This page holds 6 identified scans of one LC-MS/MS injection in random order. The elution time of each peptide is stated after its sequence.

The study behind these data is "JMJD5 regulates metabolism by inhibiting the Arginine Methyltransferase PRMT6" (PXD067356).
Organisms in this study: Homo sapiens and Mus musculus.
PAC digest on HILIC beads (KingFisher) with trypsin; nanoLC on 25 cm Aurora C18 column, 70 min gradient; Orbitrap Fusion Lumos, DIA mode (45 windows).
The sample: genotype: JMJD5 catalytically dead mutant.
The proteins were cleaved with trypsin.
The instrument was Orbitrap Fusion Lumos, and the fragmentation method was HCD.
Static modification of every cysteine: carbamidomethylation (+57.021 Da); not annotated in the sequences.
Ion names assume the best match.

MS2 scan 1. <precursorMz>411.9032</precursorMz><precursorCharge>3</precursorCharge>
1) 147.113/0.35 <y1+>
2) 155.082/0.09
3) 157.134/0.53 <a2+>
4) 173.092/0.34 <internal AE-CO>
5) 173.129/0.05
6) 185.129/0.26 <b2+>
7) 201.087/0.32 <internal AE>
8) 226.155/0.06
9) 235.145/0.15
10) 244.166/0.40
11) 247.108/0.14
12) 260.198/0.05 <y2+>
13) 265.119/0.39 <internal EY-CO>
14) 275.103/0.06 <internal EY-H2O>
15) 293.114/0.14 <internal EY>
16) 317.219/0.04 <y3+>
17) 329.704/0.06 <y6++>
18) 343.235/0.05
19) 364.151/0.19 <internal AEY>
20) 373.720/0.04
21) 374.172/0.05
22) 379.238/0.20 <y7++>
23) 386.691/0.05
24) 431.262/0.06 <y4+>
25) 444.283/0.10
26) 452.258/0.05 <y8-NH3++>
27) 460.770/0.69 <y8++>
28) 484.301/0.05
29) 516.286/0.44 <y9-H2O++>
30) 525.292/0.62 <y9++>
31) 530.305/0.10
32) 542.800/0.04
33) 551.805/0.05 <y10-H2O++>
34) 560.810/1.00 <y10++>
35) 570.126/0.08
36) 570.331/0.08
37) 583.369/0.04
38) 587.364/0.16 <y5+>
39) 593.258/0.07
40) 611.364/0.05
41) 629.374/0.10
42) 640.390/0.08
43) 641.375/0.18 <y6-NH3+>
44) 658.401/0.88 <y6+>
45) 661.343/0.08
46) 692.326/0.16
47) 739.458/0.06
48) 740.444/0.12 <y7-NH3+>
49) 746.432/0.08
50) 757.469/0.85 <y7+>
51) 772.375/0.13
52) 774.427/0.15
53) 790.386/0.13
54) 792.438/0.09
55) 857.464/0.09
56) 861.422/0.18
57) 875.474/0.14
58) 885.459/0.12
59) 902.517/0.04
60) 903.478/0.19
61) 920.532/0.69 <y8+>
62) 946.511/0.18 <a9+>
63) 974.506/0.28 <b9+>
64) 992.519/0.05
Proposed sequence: LAEYVARNGLK (0.99)
tR = 25.2 min

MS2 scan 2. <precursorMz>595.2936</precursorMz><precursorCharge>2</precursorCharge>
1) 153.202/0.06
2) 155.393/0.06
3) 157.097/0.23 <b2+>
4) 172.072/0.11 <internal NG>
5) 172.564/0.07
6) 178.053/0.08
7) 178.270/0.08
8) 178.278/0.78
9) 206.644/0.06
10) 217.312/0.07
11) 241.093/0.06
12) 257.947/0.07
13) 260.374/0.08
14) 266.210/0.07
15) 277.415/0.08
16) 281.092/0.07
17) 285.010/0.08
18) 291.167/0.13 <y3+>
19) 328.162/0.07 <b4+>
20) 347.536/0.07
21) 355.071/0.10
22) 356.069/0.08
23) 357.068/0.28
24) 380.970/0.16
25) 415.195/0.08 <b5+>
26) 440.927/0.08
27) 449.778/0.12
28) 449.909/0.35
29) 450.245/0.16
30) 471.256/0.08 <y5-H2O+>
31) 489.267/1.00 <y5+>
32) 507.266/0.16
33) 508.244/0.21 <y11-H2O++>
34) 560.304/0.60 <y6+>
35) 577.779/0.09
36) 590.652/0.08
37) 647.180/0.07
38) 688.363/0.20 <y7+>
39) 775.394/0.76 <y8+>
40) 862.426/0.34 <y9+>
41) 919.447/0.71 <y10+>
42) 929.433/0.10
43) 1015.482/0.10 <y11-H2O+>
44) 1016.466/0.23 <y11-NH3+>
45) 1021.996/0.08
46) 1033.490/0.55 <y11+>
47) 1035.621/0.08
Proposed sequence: GVNGSSQAPTSGK (0.99)
tR = 7.9 min

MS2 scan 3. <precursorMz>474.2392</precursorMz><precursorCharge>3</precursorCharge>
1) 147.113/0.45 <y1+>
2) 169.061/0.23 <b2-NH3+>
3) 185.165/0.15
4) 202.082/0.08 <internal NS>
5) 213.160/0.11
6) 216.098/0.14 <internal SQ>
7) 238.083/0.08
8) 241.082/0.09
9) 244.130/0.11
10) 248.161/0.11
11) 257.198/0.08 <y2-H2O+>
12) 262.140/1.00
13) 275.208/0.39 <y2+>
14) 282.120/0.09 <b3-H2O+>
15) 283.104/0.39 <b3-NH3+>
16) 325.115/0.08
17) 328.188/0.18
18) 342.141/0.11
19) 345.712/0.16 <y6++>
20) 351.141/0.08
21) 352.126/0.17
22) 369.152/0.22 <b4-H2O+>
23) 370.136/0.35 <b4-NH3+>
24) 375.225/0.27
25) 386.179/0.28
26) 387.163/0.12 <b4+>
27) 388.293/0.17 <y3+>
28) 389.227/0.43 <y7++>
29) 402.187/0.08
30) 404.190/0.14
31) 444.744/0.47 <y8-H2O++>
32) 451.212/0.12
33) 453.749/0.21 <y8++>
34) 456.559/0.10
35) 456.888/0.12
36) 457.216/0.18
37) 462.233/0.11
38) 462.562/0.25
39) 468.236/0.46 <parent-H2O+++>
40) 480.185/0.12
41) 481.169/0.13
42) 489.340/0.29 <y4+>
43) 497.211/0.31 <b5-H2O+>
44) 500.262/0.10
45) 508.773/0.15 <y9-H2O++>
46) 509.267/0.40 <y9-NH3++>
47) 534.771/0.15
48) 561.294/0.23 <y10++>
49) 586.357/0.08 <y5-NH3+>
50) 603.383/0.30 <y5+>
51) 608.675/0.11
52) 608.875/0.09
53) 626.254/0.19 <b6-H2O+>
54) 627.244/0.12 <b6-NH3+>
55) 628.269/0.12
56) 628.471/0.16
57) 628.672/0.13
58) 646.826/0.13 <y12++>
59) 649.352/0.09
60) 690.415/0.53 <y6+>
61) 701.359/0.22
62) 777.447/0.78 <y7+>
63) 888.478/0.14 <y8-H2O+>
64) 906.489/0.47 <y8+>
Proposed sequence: QGNSQESSNTIKK (0.99)
tR = 5.9 min

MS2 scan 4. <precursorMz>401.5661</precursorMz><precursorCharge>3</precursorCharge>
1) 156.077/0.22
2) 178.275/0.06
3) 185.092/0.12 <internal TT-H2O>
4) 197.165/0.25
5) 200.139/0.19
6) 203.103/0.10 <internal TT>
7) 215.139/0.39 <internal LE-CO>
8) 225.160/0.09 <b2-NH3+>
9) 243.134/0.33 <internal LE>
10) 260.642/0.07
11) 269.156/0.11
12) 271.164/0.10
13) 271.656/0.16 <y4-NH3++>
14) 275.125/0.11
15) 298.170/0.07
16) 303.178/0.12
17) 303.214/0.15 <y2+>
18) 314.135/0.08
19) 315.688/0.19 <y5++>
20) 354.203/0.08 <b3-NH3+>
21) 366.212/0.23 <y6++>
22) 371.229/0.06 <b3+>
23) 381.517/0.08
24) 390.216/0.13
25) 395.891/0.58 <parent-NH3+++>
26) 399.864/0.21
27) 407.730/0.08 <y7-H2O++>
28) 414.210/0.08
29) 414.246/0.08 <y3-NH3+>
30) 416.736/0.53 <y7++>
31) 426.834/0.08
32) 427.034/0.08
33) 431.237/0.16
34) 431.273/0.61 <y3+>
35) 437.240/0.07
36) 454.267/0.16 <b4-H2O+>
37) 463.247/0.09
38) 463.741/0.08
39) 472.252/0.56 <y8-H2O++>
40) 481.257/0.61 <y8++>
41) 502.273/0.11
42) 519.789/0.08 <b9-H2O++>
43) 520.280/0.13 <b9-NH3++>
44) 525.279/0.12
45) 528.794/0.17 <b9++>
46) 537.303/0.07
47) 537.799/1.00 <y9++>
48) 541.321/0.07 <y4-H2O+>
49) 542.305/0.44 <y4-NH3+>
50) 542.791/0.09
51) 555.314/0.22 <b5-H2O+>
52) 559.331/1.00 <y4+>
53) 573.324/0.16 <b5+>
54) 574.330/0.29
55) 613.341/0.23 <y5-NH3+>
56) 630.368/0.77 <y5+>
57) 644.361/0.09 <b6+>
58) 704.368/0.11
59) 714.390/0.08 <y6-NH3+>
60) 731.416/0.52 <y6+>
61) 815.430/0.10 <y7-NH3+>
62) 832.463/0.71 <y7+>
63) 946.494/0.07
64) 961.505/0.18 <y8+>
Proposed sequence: KLETTAQQRK (0.99)
tR = 6.2 min

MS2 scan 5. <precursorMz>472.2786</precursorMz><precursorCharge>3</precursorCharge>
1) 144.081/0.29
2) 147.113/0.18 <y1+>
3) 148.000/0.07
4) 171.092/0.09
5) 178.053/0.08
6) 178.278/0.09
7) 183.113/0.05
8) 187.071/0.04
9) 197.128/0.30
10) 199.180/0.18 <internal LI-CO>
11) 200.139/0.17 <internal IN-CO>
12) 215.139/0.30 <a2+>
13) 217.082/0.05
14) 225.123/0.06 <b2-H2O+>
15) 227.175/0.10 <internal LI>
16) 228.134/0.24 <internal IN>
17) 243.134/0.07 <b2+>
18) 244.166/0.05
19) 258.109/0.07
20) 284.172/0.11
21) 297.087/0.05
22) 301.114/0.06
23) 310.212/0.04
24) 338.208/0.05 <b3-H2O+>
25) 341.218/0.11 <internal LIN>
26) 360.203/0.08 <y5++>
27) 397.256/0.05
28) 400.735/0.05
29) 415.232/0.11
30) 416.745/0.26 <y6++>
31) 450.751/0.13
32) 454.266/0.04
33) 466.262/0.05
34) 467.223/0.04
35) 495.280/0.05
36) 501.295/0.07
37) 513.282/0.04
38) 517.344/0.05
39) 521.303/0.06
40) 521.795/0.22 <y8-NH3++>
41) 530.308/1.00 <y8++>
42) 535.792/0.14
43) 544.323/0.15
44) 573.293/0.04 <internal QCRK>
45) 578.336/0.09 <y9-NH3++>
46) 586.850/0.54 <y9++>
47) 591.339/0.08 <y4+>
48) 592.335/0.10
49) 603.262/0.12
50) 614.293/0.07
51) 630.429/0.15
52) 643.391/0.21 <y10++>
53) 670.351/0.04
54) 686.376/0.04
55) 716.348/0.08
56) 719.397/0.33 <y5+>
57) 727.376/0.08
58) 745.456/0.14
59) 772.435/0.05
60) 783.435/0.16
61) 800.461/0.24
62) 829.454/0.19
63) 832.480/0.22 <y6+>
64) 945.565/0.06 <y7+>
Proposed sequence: ELINLIQCRKK (0.99)
tR = 30.5 min

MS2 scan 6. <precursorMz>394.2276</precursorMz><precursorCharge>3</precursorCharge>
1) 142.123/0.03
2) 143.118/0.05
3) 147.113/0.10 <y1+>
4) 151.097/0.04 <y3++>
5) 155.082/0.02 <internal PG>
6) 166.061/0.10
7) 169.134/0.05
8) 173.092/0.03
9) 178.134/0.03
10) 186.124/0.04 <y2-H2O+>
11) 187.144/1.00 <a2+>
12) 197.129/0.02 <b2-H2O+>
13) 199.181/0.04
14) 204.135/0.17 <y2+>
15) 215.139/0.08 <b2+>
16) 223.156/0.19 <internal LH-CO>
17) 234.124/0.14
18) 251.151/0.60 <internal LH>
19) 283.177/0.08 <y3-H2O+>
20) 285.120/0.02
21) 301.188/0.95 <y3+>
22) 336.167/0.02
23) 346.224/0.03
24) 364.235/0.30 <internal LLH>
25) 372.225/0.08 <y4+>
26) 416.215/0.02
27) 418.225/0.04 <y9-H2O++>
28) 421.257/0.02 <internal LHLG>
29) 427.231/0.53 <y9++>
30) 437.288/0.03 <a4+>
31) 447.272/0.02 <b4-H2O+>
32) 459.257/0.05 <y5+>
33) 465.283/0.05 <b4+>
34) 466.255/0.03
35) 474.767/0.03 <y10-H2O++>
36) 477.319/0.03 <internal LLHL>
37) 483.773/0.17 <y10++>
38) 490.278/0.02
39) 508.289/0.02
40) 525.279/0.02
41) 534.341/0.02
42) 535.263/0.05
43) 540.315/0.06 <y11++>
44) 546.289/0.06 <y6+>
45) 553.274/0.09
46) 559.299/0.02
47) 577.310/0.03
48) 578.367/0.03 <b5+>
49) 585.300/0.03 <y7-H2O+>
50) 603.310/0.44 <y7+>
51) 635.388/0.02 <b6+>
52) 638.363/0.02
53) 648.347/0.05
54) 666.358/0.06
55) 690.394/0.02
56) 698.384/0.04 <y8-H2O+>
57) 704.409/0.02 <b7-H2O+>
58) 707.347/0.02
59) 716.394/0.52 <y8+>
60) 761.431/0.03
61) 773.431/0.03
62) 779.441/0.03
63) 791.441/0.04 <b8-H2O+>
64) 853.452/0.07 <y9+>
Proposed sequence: TLLHLGSSAPGK (0.99)
tR = 28.1 min